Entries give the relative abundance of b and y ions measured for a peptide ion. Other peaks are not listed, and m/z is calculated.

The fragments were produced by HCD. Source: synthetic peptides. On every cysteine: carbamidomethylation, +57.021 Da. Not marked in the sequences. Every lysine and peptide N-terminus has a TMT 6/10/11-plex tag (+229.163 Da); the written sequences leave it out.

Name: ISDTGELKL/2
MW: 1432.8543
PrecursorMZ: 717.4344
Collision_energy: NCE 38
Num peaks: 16
343.254 60 b1
430.286 21 b2
489.360 39 y2
545.313 100 b3
546.311 13 y8++
602.444 33 y3
646.361 15 b4
651.887 45 b8++
703.382 12 b5
731.486 7 y4
788.508 20 y5
832.425 46 b6
889.556 62 y6
945.509 22 b7
1004.583 12 y7
1091.615 58 y8

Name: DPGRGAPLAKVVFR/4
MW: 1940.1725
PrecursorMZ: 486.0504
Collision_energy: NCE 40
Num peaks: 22
175.119 22 y1
322.187 2 y2
328.190 3 b4++
345.197 100 b1
392.219 3 b6++
421.256 2 y3
439.295 1 y5++
474.626 9 b10+++
474.813 6 y6++
497.288 3 b8++
499.271 3 b3
500.651 1 y12+++
507.649 6 b11+++
520.324 3 y4
531.355 7 y7++
533.002 100 y13+++
540.671 4 b12+++
579.882 15 y8++
589.694 3 b13+++
615.400 2 y9++
643.911 7 y10++
711.435 2 b10++

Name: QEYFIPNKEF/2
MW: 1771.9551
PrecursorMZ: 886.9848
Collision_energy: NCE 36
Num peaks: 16
358.229 19 b1
487.271 32 b2
650.335 41 b3
652.387 9 y3
708.374 2 y9++
739.924 6 b8++
766.430 6 y4
797.403 71 b4
804.445 7 b9++
863.482 100 y5
910.487 43 b5
976.567 12 y6
1121.583 4 b7
1123.635 6 y7
1286.698 6 y8
1415.741 4 y9

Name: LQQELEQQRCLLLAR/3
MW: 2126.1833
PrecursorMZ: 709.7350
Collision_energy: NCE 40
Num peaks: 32
175.119 100 y1
236.666 1 y4++
246.156 19 y2
343.254 40 b1
359.240 20 y3
451.274 2 y7++
471.313 41 b2
472.324 27 y4
515.303 4 y8++
579.332 23 y9++
585.408 15 y5
599.371 38 b3
643.854 4 y10++
691.883 13 b9++
700.396 31 y11++
728.414 73 b4
745.439 32 y6
764.917 4 y12++
771.898 24 b10++
828.440 29 b11++
828.946 25 y13++
841.498 28 b5
884.982 32 b12++
892.975 14 y14++
941.525 14 b13++
970.541 25 b6
977.043 13 b14++
1098.599 8 b7
1157.657 2 y9
1226.658 7 b8
1382.759 7 b9
1768.958 3 b12

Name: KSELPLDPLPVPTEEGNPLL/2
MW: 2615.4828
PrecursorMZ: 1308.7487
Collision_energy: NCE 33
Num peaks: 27
245.186 5 y2
342.239 32 y3
456.282 4 y4
587.428 11 b1
642.346 1 y6
674.460 4 b2
771.388 2 y7
774.974 8 b10++
803.503 18 b3
824.508 20 b11++
916.587 44 b4
923.558 2 b13++
969.489 38 y9
988.079 2 b14++
1013.640 2 b5
1052.601 3 b15++
1081.111 2 b16++
1126.724 13 b6
1138.133 10 b17++
1165.610 12 y11
1241.751 100 b7
1243.201 1 b19++
1338.803 2 b8
1375.747 7 y13
1451.887 21 b9
1548.940 1 b10
1648.009 13 b11

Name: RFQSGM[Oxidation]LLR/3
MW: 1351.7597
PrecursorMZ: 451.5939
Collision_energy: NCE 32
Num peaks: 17
175.119 100 y1
193.639 15 b1++
267.173 7 b2++
288.203 30 y2
331.203 8 b3++
374.719 5 b4++
386.271 3 b1
401.287 47 y3
403.230 30 b5++
476.747 58 b6++
533.340 34 b2
548.323 5 y4
589.831 11 b8++
605.344 11 y5
692.376 12 y6
805.452 5 b5
952.487 8 b6

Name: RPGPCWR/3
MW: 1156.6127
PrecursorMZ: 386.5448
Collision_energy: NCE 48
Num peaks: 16
175.119 100 y1
193.639 12 b1++
242.166 3 b2++
270.676 31 b3++
309.644 6 y4++
319.203 14 b4++
361.198 36 y2
386.271 5 b1
386.682 4 y6++
399.218 2 b5++
483.324 1 b2
521.229 42 y3
618.282 21 y4
637.398 1 b4
675.303 21 y5
772.356 16 y6

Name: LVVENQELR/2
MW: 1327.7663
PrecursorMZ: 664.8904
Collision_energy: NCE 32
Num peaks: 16
175.119 69 y1
288.203 100 y2
343.254 83 b1
417.246 5 y3
442.323 71 b2
541.391 59 b3
545.304 6 y4
659.347 46 y5
670.434 69 b4
784.477 28 b5
788.390 21 y6
887.458 49 y7
912.535 27 b6
986.527 71 y8
1041.578 59 b7
1154.662 20 b8

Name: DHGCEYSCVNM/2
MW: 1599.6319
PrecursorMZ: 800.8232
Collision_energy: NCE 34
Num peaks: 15
150.058 4 y1
264.101 10 y2
345.197 16 b1
414.679 100 b5++
482.256 8 b2
496.211 41 b6++
539.278 14 b3
539.727 15 b7++
619.742 6 b8++
669.276 2 b9++
699.308 13 b4
828.351 35 b5
991.414 12 b6
1078.446 8 b7
1238.477 3 b8

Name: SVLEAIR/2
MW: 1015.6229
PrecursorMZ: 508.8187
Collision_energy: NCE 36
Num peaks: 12
175.119 83 y1
288.203 4 y2
317.202 18 b1
359.240 41 y3
416.271 25 b2
488.283 4 y4
529.355 30 b3
601.367 12 y5
658.397 94 b4
700.435 15 y6
729.434 100 b5
842.518 20 b6

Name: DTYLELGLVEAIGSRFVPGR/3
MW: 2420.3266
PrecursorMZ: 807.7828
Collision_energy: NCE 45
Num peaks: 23
175.119 45 y1
232.140 6 y2
329.193 44 y3
345.197 43 b1
428.262 11 y4
438.246 4 y8++
446.245 41 b2
530.307 10 y10++
575.330 19 y5
609.308 71 b3
644.362 4 y12++
722.392 57 b4
729.415 3 y14++
731.431 4 y6
785.957 4 y15++
851.435 100 b5
875.485 4 y8
964.519 22 b6
988.569 3 y9
1021.540 61 b7
1134.624 13 b8
1233.693 4 b9
1457.822 4 y14